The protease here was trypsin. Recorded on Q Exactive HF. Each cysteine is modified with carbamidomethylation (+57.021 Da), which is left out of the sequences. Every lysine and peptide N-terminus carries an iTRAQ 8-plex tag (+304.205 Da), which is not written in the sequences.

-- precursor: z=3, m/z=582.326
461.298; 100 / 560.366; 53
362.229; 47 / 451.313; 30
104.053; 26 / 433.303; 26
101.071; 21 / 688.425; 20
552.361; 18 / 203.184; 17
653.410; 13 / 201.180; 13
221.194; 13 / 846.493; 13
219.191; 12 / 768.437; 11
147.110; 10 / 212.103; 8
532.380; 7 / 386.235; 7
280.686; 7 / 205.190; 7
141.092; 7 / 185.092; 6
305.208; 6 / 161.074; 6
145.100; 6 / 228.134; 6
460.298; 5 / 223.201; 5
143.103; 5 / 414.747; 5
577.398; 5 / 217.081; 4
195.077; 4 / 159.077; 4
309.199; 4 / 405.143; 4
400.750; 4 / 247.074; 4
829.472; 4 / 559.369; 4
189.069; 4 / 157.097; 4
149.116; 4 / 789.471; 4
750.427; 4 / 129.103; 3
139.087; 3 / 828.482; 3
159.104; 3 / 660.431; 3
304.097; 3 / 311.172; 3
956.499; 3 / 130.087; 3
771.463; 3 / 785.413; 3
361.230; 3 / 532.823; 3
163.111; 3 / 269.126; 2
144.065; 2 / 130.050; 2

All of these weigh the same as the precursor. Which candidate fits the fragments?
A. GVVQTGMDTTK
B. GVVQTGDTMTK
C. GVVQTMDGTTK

Candidate A. Counting the matched b and y ions gives 11 for A, 9 for B and 9 for C.

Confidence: 99%
Peak annotations: 461.298 is b2 | 560.366 is b3 | 362.229 is b1 | 451.313 is y1 | 104.053 is Imm-M | 433.303 is a2 | 101.071 is Imm-Q | 688.425 is b4 | 552.361 is y2 | 653.410 is y3 | 846.493 is b6 | 768.437 is y4 | 305.208 is cleaved tag | 161.074 is int GM-CO | 228.134 is int VQ | 217.081 is int DT | 159.077 is int TG | 405.143 is int TGMD | 247.074 is int MD | 829.472 is b6-NH3 | 189.069 is int GM | 789.471 is b5 | 750.427 is y4-H2O | 828.482 is b6-H2O | 660.431 is a4 | 956.499 is y6 | 771.463 is b5-H2O